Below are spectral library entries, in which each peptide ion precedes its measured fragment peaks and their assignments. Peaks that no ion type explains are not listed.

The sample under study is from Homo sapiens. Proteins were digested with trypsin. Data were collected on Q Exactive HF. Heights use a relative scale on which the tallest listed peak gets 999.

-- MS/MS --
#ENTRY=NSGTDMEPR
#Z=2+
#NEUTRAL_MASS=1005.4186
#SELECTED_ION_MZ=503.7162
1) 112.087,140 Imm-R-NH3
2) 158.093,119 y1-NH3
3) 174.087,175 a2
4) 175.119,802 y1
5) 202.082,436 b2
6) 255.144,163 y2-NH3
7) 272.171,999 y2
8) 532.252,623 y4
9) 647.280,334 y5
10) 748.324,167 y6
11) 805.347,502 y7
Chance of being right: 99%

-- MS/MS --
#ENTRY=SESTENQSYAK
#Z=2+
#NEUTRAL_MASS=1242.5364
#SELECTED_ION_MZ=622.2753
1) 102.055,86 Imm-E
2) 129.102,413 y1-H2O
3) 130.087,160 y1-NH3
4) 136.076,55 Imm-Y
5) 147.113,416 y1
6) 189.087,999 a2
7) 199.072,57 b2-H2O
8) 217.082,639 b2
9) 218.151,193 y2
10) 286.105,60 b3-H2O
11) 381.213,206 y3
12) 468.248,158 y4
13) 596.300,49 y5
14) 710.348,233 y6
15) 839.387,211 y7
16) 940.441,134 y8
17) 1027.474,320 y9
Chance of being right: 99%

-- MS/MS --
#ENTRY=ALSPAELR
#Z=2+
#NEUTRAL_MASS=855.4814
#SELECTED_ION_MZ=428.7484
1) 102.056,65 Imm-E
2) 157.133,999 a2
3) 175.119,536 y1
4) 185.129,511 b2
5) 201.124,257 LS internal
6) 272.159,70 b3
7) 288.202,348 y2
8) 293.171,755 y5^2
9) 327.683,74 y6-H2O^2
10) 417.245,132 y3
11) 488.284,581 y4
12) 585.337,745 y5
13) 672.367,830 y6
Chance of being right: 99%

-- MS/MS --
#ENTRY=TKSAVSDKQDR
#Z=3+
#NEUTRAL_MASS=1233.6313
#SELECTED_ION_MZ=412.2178
1) 175.119,999 y1
2) 273.652,285 y4^2
3) 374.684,749 y6^2
4) 418.204,707 y3
5) 424.222,374 y7^2
6) 503.251,973 y9^2
7) 546.299,717 y4
8) 661.328,273 y5
9) 748.358,995 y6
Chance of being right: 99%

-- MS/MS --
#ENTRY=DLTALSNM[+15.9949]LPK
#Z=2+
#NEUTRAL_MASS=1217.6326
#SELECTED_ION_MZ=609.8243
1) 129.102,240 y1-H2O
2) 145.097,164 TA-CO internal
3) 147.112,79 y1
4) 173.092,94 TA internal
5) 201.123,999 a2
6) 229.118,454 b2
7) 244.166,434 y2
8) 312.156,374 b3-H2O
9) 330.166,84 b3
10) 349.118,65 SNM[+15.9949] internal
11) 383.193,199 b4-H2O
12) 618.321,62 y5
13) 641.358,144 y6-CH4SO
14) 705.360,334 y6
15) 754.442,208 y7-CH4SO
16) 818.435,240 y7
17) 889.477,90 y8
18) 990.527,57 y9
Chance of being right: 99%